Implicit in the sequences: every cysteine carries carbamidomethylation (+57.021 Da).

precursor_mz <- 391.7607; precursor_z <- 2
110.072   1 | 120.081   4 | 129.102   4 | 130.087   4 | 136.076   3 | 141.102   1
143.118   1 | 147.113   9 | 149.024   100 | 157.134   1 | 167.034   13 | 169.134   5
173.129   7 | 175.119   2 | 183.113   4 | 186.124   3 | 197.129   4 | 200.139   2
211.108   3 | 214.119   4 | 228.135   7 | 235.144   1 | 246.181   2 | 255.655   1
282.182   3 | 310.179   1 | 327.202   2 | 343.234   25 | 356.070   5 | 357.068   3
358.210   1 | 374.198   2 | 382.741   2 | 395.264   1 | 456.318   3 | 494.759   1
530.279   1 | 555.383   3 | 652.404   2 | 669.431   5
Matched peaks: 147.113: y1, 246.181: y2, 343.234: y3, 456.318: y4, 555.383: y5, 669.431: y6, 228.135: b2, 327.202: b3, 129.102: y1-18, 130.087: y1-17, 652.404: y6-17, 211.108: b2-17, 310.179: b3-17, 200.139: a2
Peptide matches:
1. INVIPVK (confident, 99%)
Calculated monoisotopic mass: 781.5062 Da | Stretches of unproven order: none

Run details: Digest: trypsin. MS instrument: Q Exactive HF | fragmentation: HCD.